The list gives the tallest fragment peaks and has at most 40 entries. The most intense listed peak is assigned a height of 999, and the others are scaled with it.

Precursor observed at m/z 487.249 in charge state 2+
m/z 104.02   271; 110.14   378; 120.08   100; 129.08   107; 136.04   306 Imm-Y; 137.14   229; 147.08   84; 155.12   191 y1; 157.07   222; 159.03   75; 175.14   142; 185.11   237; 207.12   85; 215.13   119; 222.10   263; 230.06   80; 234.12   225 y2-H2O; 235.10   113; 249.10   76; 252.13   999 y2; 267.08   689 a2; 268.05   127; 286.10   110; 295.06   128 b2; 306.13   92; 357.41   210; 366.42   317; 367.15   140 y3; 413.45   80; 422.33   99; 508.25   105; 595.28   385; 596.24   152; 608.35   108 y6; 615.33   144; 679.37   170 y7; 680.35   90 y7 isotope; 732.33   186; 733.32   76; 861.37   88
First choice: MYAALGDPK[Label:13C(6)15N(2)]
ID confidence: confident, 99%
Monoisotopic mass: 972.4830 Da
From protein: DNA-dependent protein kinase catalytic subunit (PRKDC, P78527)
Order not shown by the fragments: M1-Y2, A4-G6

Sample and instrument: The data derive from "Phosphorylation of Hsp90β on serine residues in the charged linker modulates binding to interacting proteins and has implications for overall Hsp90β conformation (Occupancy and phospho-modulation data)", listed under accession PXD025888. Species of origin: Homo sapiens. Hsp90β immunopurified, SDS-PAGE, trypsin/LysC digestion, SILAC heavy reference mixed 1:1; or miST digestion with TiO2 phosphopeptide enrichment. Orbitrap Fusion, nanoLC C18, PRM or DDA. Data were collected on Orbitrap Fusion. Fragment tolerance: 0.5 m/z.